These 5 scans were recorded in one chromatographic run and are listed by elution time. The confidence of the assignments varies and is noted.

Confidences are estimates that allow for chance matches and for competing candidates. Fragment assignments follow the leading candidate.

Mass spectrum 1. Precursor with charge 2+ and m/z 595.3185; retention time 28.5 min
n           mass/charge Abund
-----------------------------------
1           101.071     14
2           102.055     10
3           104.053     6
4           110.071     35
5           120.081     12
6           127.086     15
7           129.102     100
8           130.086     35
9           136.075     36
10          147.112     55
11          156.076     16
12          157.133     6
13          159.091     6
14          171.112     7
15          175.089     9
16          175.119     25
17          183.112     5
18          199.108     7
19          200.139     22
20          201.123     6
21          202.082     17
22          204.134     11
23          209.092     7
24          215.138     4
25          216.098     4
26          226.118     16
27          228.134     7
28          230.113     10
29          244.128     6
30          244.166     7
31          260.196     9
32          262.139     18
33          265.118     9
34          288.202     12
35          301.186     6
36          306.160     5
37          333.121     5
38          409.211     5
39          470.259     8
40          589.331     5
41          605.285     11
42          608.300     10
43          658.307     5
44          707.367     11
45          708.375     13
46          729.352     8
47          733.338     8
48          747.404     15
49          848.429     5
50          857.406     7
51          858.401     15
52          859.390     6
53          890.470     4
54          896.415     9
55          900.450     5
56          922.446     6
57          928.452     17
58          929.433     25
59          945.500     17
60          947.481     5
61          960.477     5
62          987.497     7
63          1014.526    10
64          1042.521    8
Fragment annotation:
147.11,y1
260.20,y2
230.11,b2
858.40,b7
929.43,b8
1042.52,b9
129.10,y1-H2O
130.09,y1-NH3
101.07,a1
1014.53,a9
102.06,immonium E
Proposed peptide: QTEQSQRAIK picked at isotope +1
ID confidence: outside chance
Runners-up: DEAREKEALK picked at isotope +1 - outside chance
More than one sequence is compatible with the scan.
Precursor neutral mass: 1188.622 Da (M+1 peak)

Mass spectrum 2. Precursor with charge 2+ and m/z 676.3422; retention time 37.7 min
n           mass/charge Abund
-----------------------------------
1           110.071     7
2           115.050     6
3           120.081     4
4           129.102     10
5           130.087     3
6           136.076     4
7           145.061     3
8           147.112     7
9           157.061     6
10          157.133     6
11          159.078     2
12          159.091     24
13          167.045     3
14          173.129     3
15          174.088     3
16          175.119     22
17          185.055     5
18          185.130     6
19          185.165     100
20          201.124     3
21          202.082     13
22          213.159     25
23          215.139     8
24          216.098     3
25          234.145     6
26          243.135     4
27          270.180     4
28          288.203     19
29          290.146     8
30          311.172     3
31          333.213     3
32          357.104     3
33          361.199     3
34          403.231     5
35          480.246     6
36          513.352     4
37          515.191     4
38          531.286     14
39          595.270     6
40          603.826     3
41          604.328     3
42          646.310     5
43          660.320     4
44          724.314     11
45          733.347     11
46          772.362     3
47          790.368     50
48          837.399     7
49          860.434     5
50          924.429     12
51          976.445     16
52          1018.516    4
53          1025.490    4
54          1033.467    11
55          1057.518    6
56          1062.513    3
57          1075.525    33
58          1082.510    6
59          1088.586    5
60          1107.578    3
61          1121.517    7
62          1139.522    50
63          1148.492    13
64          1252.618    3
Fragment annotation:
175.12,y1
531.29,y4
860.43,y7
216.10,b2
733.35,b6
1062.51,b9
Proposed peptide: NTKM(ox)EISELNR picked at isotope +1
ID confidence: uncertain
Runners-up: none close
Precursor neutral mass: 1350.670 Da (M+1 peak)

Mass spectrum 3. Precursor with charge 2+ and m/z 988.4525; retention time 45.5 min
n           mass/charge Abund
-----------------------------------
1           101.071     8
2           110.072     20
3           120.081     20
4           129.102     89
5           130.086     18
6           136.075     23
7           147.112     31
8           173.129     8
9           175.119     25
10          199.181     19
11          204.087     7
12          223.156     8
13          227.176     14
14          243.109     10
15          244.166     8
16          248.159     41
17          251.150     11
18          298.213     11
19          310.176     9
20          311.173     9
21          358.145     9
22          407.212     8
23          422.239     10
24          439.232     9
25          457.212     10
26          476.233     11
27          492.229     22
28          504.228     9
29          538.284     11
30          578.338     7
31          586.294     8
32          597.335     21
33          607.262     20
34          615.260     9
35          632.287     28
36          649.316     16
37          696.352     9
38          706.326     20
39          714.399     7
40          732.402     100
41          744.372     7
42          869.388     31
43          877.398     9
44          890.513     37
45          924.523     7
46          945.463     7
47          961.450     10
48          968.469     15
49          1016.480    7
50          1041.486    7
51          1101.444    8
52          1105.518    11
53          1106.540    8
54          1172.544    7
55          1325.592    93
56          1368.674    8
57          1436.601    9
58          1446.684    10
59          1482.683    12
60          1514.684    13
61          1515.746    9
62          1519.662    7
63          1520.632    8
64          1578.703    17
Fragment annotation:
147.11,y1
248.16,y2
492.23,y4
607.26,y5
706.33,y6
1325.59,y11
407.21,b3
129.10,y1-H2O
130.09,y1-NH3
632.29,b5-H2O
101.07,immonium Q
120.08,immonium F
Proposed peptide: KFMQDPM(ox)EVFVDDETK picked at isotope +1
ID confidence: probable
Runners-up: none close
Modifications: oxidation on M7 | Monoisotopic mass: 1973.8751 Da | Cleavages seen: 7 of 15 | Precursor neutral mass: 1974.890 Da (M+1 peak) | Order not fixed by the main ion series: K1-M3, Q4-D5, P6-F10, D13-E14

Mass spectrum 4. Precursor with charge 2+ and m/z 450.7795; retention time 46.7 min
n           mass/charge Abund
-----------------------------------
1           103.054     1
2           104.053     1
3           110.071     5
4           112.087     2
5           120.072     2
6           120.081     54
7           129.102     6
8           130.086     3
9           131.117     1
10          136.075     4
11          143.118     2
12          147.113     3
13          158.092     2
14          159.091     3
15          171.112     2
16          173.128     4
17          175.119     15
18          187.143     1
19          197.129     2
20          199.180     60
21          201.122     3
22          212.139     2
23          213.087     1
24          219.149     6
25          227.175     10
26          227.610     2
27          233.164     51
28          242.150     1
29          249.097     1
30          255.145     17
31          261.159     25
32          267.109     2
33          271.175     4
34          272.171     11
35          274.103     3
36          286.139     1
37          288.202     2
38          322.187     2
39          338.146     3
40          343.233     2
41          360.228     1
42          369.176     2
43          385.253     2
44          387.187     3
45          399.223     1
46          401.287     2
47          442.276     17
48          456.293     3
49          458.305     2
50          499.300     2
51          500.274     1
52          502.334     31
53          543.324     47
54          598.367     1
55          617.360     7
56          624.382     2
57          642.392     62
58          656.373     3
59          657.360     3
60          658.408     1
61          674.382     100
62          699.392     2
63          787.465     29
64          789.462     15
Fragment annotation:
175.12,y1
288.20,y2
401.29,y3
502.33,y4
617.36,y5
171.11,b2
399.22,b4
500.27,b5
158.09,y1-NH3
271.18,y2-NH3
143.12,a2
112.09,immonium R-NH3
Proposed peptide: AVLDTLLR
ID confidence: probable
Runners-up: none close
Modifications: none | Monoisotopic mass: 899.5440 Da | Cleavages seen: 6 of 7 | Precursor neutral mass: 899.544 Da | Order not fixed by the main ion series: A1-V2

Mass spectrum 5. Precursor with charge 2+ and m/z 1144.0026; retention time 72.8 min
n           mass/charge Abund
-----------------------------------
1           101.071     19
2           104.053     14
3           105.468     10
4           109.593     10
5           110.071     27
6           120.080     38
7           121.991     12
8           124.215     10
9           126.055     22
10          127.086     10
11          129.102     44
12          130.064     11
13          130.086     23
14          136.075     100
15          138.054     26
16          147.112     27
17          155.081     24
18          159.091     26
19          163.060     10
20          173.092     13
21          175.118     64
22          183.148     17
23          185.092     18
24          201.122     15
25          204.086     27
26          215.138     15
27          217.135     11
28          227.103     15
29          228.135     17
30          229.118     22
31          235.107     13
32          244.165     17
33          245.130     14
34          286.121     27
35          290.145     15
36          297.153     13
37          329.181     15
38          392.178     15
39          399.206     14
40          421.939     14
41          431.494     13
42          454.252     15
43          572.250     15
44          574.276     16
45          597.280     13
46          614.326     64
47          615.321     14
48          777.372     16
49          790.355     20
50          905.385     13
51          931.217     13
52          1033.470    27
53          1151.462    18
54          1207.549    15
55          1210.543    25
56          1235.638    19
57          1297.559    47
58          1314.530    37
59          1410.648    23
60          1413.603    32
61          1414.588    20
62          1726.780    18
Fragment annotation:
175.12,y1
290.15,y2
574.28,y4
905.39,y7
1151.46,y9
1314.53,y10
1413.60,y11
155.08,b2
286.12,b3
399.21,b4
127.09,a2
101.07,immonium Q
104.05,immonium M
110.07,immonium H
120.08,immonium F
136.08,immonium Y
Proposed peptide: GPMLMQDVVYMDEMAHFDR picked at isotope +2
ID confidence: secure
Runners-up: none close
Modifications: none | Monoisotopic mass: 2283.9785 Da | Cleavages seen: 10 of 18 | Precursor neutral mass: 2285.991 Da (M+2 peak) | Order not fixed by the main ion series: G1-P2, M5-V8, M11-D12, E13-A15, H16-F17

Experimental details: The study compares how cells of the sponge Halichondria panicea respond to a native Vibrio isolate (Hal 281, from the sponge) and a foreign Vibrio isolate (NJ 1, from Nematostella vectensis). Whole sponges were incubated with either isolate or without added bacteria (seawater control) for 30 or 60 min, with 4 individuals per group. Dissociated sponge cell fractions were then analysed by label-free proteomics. Conditions of this sample: organism: Halichondria panicea; material: dissociated sponge cells. The protease here was trypsin. Mass spectrometer Q Exactive Plus, fragmentation HCD.